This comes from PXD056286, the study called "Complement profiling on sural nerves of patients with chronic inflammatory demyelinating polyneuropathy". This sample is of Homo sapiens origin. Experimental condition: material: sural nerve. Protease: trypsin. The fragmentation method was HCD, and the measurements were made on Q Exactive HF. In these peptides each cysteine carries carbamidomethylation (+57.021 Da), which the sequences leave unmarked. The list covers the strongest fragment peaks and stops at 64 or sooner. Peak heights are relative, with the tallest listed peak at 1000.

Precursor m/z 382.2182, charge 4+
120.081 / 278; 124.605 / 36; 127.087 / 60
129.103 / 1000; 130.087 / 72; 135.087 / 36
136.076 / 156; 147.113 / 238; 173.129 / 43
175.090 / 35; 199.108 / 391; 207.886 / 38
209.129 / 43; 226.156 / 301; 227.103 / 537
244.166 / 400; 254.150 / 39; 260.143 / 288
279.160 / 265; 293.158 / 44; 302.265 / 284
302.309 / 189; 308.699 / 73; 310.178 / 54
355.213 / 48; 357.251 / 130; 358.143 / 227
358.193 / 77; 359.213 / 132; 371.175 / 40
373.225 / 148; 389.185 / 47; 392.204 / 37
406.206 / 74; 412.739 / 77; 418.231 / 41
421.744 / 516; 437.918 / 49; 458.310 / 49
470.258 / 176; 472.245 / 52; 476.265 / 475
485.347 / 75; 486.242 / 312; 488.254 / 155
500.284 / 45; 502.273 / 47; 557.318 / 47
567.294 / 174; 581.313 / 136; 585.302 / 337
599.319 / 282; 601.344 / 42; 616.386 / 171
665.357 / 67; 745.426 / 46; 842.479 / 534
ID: VPEMKVPEMKLPK [firm]
Theoretical neutral mass: 1524.8408 Da | Error: +1.9 ppm | Explained intensity: 63% | Backbone bonds with an ion: 10 of 12 | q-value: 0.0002 | Protein's organism: Homo sapiens | Precursor neutral mass: 1524.844 Da | Stretches of unproven order: E3-K5
Ion assignments:
120.081 / 278 [?]; 124.605 / 36 [?]; 127.087 / 60 [?]
129.103 / 1000 [y1-18]; 130.087 / 72 [y1-17]; 135.087 / 36 [?]
136.076 / 156 [?]; 147.113 / 238 [y1]; 173.129 / 43 [?]
175.090 / 35 [?]; 199.108 / 391 [?]; 207.886 / 38 [?]
209.129 / 43 [?]; 226.156 / 301 [y2-18]; 227.103 / 537 [?]
244.166 / 400 [y2]; 254.150 / 39 [?]; 260.143 / 288 [?]
279.160 / 265 [?]; 293.158 / 44 [b5(2+)]; 302.265 / 284 [?]
302.309 / 189 [?]; 308.699 / 73 [y5(2+)]; 310.178 / 54 [?]
355.213 / 48 [?]; 357.251 / 130 [y3]; 358.143 / 227 [int PEM]
358.193 / 77 [?]; 359.213 / 132 [int MKV]; 371.175 / 40 [int EMK-18]
373.225 / 148 [int MKL]; 389.185 / 47 [int EMK]; 392.204 / 37 [?]
406.206 / 74 [?]; 412.739 / 77 [y7-18(2+)]; 418.231 / 41 [?]
421.744 / 516 [y7(2+)]; 437.918 / 49 [?]; 458.310 / 49 [?]
470.258 / 176 [?]; 472.245 / 52 [?]; 476.265 / 475 [y12(3+)]
485.347 / 75 [y4]; 486.242 / 312 [int PEMK]; 488.254 / 155 [int EMKV]
500.284 / 45 [?]; 502.273 / 47 [int EMKL]; 557.318 / 47 [?]
567.294 / 174 [b5-18]; 581.313 / 136 [?]; 585.302 / 337 [b5]
599.319 / 282 [int PEMKL]; 601.344 / 42 [?]; 616.386 / 171 [y5]
665.357 / 67 [y11(2+)]; 745.426 / 46 [y6]; 842.479 / 534 [y7]